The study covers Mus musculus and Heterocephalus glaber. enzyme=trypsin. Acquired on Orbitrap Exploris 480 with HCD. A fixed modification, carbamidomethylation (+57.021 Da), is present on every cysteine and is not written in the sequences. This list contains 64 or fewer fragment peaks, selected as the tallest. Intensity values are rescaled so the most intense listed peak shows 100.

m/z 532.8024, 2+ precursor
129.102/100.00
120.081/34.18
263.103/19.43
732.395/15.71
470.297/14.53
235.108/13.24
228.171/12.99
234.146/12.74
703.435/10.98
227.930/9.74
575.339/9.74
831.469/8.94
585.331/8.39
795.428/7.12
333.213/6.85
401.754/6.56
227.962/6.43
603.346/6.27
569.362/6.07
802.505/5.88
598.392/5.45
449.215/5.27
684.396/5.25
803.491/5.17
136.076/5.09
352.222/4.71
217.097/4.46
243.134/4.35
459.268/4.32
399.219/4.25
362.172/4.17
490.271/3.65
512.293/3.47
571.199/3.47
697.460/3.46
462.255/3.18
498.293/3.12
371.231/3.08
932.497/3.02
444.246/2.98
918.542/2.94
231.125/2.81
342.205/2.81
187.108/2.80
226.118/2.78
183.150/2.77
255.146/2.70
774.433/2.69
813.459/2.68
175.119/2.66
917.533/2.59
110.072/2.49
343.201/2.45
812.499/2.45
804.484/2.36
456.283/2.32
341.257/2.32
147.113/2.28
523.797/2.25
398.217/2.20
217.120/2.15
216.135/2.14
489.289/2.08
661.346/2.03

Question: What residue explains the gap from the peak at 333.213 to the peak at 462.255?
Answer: The distance between the peaks is 129.042, which fits the residue mass of glutamate (E), 129.043.

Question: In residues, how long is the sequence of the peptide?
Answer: Residues: 9.

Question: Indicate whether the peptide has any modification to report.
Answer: No, there is none to report.

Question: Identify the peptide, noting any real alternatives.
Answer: FDVKIEVKS 99%

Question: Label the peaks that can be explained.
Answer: 120.081 F immonium, 216.135 y2-H2O, 217.120 y2-NH3, 228.171 int(VK), 234.146 y2, 235.108 a2, 243.134 int(IE), 263.103 b2, 333.213 y3, 341.257 int(VKI), 342.205 int(IEV), 343.201 int(DVK), 352.222 y6(2+), 362.172 b3, 371.231 int(KIE), 401.754 y7(2+), 444.246 y4-H2O, 456.283 int(DVKI), 459.268 y8(2+), 462.255 y4, 470.297 int(VKIE), 490.271 b4, 523.797 parent-H2O(2+), 575.339 y5, 585.331 b5-H2O, 603.346 b5, 703.435 y6, 732.395 b6, 802.505 y7, 813.459 b7-H2O, 831.469 b7, 917.533 y8, 918.542 y8 13C

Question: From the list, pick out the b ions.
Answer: b2, b3, b4, b5, b6 and b7.

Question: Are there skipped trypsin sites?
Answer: After K4 and K8; 2 in total.

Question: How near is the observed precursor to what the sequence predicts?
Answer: The deviation from the calculated m/z of 532.8030 is -1.0 ppm.

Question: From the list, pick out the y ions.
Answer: y2, y3, y4, y5, y6, y7 and y8.